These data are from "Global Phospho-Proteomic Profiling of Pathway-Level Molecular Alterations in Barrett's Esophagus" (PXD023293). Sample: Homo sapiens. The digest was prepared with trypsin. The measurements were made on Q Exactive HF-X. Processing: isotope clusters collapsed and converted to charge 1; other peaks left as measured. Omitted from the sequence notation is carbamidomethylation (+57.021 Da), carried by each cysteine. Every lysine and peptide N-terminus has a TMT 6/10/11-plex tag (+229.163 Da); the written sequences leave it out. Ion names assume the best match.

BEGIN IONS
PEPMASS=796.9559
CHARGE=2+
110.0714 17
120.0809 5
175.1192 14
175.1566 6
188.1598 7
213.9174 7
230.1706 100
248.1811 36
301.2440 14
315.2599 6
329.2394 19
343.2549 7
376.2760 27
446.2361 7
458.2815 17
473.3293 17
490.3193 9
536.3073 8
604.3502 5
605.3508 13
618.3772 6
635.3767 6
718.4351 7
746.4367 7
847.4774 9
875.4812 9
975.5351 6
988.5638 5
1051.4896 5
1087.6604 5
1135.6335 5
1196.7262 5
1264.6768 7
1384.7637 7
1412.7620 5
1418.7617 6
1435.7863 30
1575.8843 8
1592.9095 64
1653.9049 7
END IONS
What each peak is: y1 at 376.28 | y2 at 490.32 | y3 at 618.38 | y4 at 746.44 | y5 at 875.48 | y6 at 988.56 | y7 at 1135.63 | y8 at 1264.68 | b1 at 329.24 | b2 at 458.28 | b3 at 605.35 | b4 at 718.44 | b5 at 847.48 | b6 at 975.54 | a1 at 301.24 | precursor at 1592.91 | immonium F at 120.08 | whole tag at 230.17
Best match: VQ[Deamidated]FLEQQNK
Reliability: 99%
Modifications: deamidation on Q2
Molecular formula: C66[13C]8H119N15[15N]2O21
Share of listed intensity explained: 59%
From protein: Keratin, type II cytoskeletal 4 (KRT4, P19013)
Position in protein: 155-163
Protein's organism: Homo sapiens
Neutral mass: 1591.897 Da
Residues whose order the peaks leave open: none